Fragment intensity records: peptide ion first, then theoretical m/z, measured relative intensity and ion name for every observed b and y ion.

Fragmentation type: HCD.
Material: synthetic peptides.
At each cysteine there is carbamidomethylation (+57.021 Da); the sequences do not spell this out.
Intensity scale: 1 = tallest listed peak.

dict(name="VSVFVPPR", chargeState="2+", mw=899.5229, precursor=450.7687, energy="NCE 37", productMz=np.array([175.119, 187.108, 272.172, 286.176, 369.224, 433.245, 468.293, 615.361, 714.430, 801.462]), rel_int=np.array([0.33, 0.31, 0.10, 0.05, 1.00, 0.02, 0.50, 0.84, 0.23, 0.24]), annotation=["y1+", "b2+", "y2+", "b3+", "y3+", "b4+", "y4+", "y5+", "y6+", "y7+"])

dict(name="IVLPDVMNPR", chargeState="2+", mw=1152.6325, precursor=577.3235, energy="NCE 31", productMz=np.array([175.119, 213.160, 272.172, 326.244, 386.215, 414.705, 471.247, 517.255, 616.324, 731.350, 828.403, 941.487, 1040.556]), rel_int=np.array([0.01, 0.63, 0.04, 0.04, 0.03, 0.52, 0.12, 0.09, 0.25, 0.18, 1.00, 0.27, 0.03]), annotation=["y1+", "b2+", "y2+", "b3+", "y3+", "y7++", "y8++", "y4+", "y5+", "y6+", "y7+", "y8+", "y9+"])

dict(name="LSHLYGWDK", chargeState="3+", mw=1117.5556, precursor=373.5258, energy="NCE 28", productMz=np.array([147.113, 201.123, 262.140, 338.182, 448.219, 459.727, 503.243, 505.241, 614.330, 668.304, 781.388]), rel_int=np.array([0.38, 0.06, 0.26, 0.49, 0.11, 0.22, 1.00, 0.35, 0.08, 0.32, 0.46]), annotation=["y1+", "b2+", "y2+", "b3+", "y3+", "y7++", "y8++", "y4+", "b5+", "y5+", "y6+"])

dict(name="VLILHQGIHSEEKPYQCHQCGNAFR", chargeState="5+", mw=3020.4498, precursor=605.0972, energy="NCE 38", productMz=np.array([175.119, 213.160, 322.187, 326.244, 393.224, 495.222, 507.267, 513.219, 564.289, 575.237, 639.267, 670.956, 716.643, 720.798, 724.320, 769.325, 833.372, 852.378, 861.717, 962.415, 989.437, 1005.931, 1074.460, 1149.468, 1159.513, 1277.526, 1440.590, 1537.642]), rel_int=np.array([0.64, 0.89, 0.16, 0.08, 0.22, 0.24, 0.17, 0.07, 0.59, 0.16, 0.09, 0.05, 0.17, 0.22, 0.89, 1.00, 0.14, 0.67, 0.06, 0.06, 0.32, 0.17, 0.09, 0.31, 0.08, 0.12, 0.04, 0.15]), annotation=["y1+", "b2+", "y2+", "b3+", "y3+", "y8++", "y4+", "y12+++", "y5+", "y9++", "y10++", "y16+++", "y17+++", "y11++", "y6+", "y12++", "y13++", "y7+", "y21+++", "y15++", "y8+", "y16++", "y17++", "y9+", "y19++", "y10+", "y11+", "y12+"])

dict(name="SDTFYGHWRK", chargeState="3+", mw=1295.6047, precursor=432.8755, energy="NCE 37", productMz=np.array([147.113, 203.066, 303.214, 304.114, 313.680, 342.190, 423.722, 489.293, 497.256, 547.780, 626.352, 683.374, 846.437, 993.505]), rel_int=np.array([0.16, 0.40, 0.20, 0.03, 0.34, 0.40, 0.42, 0.67, 0.14, 0.04, 0.25, 1.00, 0.75, 0.11]), annotation=["y1+", "b2+", "y2+", "b3+", "y4++", "y5++", "y6++", "y3+", "y7++", "y8++", "y4+", "y5+", "y6+", "y7+"])

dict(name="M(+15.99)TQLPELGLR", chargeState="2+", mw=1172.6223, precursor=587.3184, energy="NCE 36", productMz=np.array([175.119, 249.090, 288.203, 342.706, 345.224, 377.149, 399.248, 458.309, 490.233, 587.351, 684.404, 797.488, 925.547, 1026.594]), rel_int=np.array([0.07, 0.14, 0.01, 0.08, 0.05, 0.18, 0.01, 0.15, 0.02, 0.07, 1.00, 0.26, 0.18, 0.06]), annotation=["y1+", "b2+", "y2+", "y6++", "y3+", "b3+", "y7++", "y4+", "b4+", "y5+", "y6+", "y7+", "y8+", "y9+"])

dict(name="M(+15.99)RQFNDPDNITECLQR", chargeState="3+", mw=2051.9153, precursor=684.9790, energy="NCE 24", productMz=np.array([175.119, 288.650, 290.139, 303.178, 304.144, 347.160, 353.171, 403.695, 404.674, 416.262, 432.202, 453.200, 460.237, 510.714, 517.258, 567.735, 576.292, 579.271, 623.298, 624.277, 674.801, 680.812, 693.314, 705.335, 739.322, 806.383, 808.341, 819.338, 875.880, 905.393, 919.467, 939.909, 1020.420, 1033.510, 1134.463, 1148.536, 1245.589, 1247.547, 1348.595, 1360.616, 1477.638]), rel_int=np.array([0.07, 0.01, 0.01, 0.07, 0.02, 0.02, 0.01, 0.08, 0.11, 0.06, 0.02, 0.02, 0.03, 0.07, 0.01, 0.31, 0.20, 0.05, 0.22, 0.45, 0.09, 0.03, 0.11, 0.30, 0.02, 1.00, 0.40, 0.01, 0.01, 0.01, 0.10, 0.01, 0.09, 0.07, 0.13, 0.03, 0.03, 0.06, 0.01, 0.01, 0.01]), annotation=["y1+", "y4++", "b4++", "y2+", "b2+", "b5++", "y5++", "y6++", "b6++", "y3+", "b3+", "b7++", "y7++", "b8++", "y8++", "b9++", "y4+", "b4+", "y10++", "b10++", "b11++", "y11++", "b5+", "y5+", "b12++", "y6+", "b6+", "b13++", "b14++", "b7+", "y7+", "b15++", "b8+", "y8+", "b9+", "y9+", "y10+", "b10+", "b11+", "y11+", "b12+"])

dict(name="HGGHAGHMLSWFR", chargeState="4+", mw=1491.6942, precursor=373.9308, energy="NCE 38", productMz=np.array([175.119, 195.088, 218.767, 252.109, 259.117, 322.187, 327.646, 389.168, 460.205, 508.267, 517.227, 595.299, 654.286, 708.383, 839.423]), rel_int=np.array([1.00, 0.38, 0.04, 0.17, 0.11, 0.61, 0.71, 0.28, 0.25, 0.28, 0.81, 0.81, 0.11, 0.11, 0.06]), annotation=["y1+", "b2+", "b7+++", "b3+", "b6++", "y2+", "b7++", "b4+", "b5+", "y3+", "b6+", "y4+", "b7+", "y5+", "y6+"])